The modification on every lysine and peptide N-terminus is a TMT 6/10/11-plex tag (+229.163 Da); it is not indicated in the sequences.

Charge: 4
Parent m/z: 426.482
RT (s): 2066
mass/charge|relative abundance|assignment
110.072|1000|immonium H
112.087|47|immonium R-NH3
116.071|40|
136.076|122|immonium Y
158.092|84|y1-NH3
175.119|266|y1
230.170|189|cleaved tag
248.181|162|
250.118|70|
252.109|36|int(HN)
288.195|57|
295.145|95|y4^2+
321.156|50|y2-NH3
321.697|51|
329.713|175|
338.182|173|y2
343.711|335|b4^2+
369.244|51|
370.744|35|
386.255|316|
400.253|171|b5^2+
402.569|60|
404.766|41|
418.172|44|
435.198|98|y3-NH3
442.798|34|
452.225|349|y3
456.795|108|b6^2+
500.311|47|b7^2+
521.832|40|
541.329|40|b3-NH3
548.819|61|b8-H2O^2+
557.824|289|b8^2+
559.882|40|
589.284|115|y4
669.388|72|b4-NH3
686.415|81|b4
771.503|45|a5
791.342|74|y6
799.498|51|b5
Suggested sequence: RATQILSDHNYR
How sure: firm
Mods: only the fixed ones | Calculated monoisotopic mass: 1701.9114 Da | Bonds covered: 8 of 11 | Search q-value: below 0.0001 | Taxon: Equus caballus | Measured neutral mass: 1701.899 Da | Residues the ladder does not order: R1-Q4

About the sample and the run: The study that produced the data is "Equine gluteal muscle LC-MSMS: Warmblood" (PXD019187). The analysed material came from Equus caballus. The digestion used trypsin. Acquired on Q Exactive HF.